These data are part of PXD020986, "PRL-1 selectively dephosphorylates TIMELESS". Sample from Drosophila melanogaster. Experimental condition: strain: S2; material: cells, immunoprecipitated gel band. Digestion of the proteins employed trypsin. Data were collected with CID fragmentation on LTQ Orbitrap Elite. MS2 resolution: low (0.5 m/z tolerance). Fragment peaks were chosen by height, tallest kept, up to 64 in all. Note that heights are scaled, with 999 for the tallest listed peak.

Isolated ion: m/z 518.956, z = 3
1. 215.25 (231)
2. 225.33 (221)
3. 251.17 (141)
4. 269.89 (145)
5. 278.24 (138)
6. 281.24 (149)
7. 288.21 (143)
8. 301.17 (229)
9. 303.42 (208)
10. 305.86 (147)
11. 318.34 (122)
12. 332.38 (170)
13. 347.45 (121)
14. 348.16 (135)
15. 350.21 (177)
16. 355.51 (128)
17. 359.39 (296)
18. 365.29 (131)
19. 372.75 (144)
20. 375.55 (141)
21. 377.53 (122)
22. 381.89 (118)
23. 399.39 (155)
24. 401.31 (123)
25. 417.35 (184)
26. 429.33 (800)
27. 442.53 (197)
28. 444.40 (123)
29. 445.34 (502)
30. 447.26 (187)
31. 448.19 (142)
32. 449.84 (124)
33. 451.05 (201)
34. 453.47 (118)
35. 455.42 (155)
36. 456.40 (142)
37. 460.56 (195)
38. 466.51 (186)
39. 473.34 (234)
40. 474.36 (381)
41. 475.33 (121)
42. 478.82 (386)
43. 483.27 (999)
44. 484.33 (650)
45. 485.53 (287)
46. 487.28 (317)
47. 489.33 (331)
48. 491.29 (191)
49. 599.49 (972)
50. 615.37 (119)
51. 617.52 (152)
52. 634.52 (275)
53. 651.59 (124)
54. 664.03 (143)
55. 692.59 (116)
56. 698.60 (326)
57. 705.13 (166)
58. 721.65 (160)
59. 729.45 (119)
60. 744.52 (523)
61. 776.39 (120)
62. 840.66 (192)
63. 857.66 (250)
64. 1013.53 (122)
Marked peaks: 332.38 [y4]; 215.25 [y5²⁺]; 599.49 [y7]; 698.60 [y8]; 744.52 [b6]; 857.66 [b7]; 478.82 [b8²⁺]; 429.33 [y5 or b7²⁺]
Candidate: EC[Carbamidomethyl]EVILLVGLPGAGK (confidence 0.90)
Chemical formula: C69H119N17O21S; Calculated mass: 1553.8487 Da; Neutral mass: 1553.846 Da; Order not fixed by the main ion series: E1-L6, G9-L10, G12-K15